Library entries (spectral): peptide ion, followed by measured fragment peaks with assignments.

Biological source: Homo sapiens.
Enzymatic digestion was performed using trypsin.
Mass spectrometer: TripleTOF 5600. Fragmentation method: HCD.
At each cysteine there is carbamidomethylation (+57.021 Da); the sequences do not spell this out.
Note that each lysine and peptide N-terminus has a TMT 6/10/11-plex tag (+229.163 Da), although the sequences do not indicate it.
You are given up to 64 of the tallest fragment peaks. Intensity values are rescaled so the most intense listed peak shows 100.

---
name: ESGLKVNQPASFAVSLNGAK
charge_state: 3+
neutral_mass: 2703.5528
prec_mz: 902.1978
peaks:
- mz: 110.071
  intensity: 4
- mz: 120.081
  intensity: 4
  annotation: "immonium F"
- mz: 136.075
  intensity: 6
- mz: 173.130
  intensity: 4
- mz: 175.119
  intensity: 5
- mz: 175.156
  intensity: 4
- mz: 176.160
  intensity: 6
- mz: 178.342
  intensity: 17
- mz: 188.159
  intensity: 10
- mz: 230.170
  intensity: 100
  annotation: "whole tag"
- mz: 238.119
  intensity: 4
  annotation: "int(PAS-H2O)"
- mz: 248.181
  intensity: 11
- mz: 256.130
  intensity: 5
  annotation: "int(PAS)"
- mz: 287.192
  intensity: 7
- mz: 313.245
  intensity: 5
- mz: 331.220
  intensity: 9
  annotation: "a1+"
- mz: 352.252
  intensity: 8
- mz: 359.214
  intensity: 9
  annotation: "b1+"
- mz: 376.277
  intensity: 31
  annotation: "y1+"
- mz: 418.254
  intensity: 4
  annotation: "a2+"
- mz: 422.262
  intensity: 8
- mz: 446.246
  intensity: 5
  annotation: "b2+"
- mz: 447.314
  intensity: 5
  annotation: "y2+"
- mz: 450.257
  intensity: 8
- mz: 473.320
  intensity: 7
- mz: 487.311
  intensity: 10
  annotation: "b5++"
- mz: 503.269
  intensity: 8
  annotation: "b3+"
- mz: 504.337
  intensity: 15
  annotation: "y3+"
- mz: 536.847
  intensity: 6
  annotation: "b6++"
- mz: 537.289
  intensity: 16
- mz: 570.389
  intensity: 4
- mz: 579.870
  intensity: 6
- mz: 588.356
  intensity: 7
  annotation: "a4+"
- mz: 593.867
  intensity: 16
  annotation: "b7++"
- mz: 602.381
  intensity: 10
- mz: 616.355
  intensity: 10
  annotation: "b4+"
- mz: 618.380
  intensity: 14
  annotation: "y4+"
- mz: 633.384
  intensity: 7
- mz: 642.403
  intensity: 4
- mz: 643.898
  intensity: 15
- mz: 656.363
  intensity: 13
- mz: 657.897
  intensity: 25
  annotation: "b8++"
- mz: 659.397
  intensity: 11
- mz: 684.359
  intensity: 15
- mz: 699.429
  intensity: 5
- mz: 731.466
  intensity: 5
  annotation: "y5+"
- mz: 741.943
  intensity: 6
  annotation: "b10++"
- mz: 742.443
  intensity: 8
  annotation: "b10++ 13C"
- mz: 755.436
  intensity: 6
- mz: 776.956
  intensity: 5
- mz: 783.432
  intensity: 10
- mz: 785.460
  intensity: 5
  annotation: "b11++"
- mz: 816.486
  intensity: 7
- mz: 818.498
  intensity: 13
  annotation: "y6+"
- mz: 915.549
  intensity: 4
- mz: 916.553
  intensity: 4
- mz: 917.564
  intensity: 5
  annotation: "y7+"
- mz: 945.630
  intensity: 4
- mz: 973.613
  intensity: 6
  annotation: "b5+"
- mz: 1028.604
  intensity: 4
- mz: 1029.605
  intensity: 4
- mz: 1030.604
  intensity: 5
- mz: 1158.657
  intensity: 4
- mz: 1186.706
  intensity: 6
Match confidence: fairly confident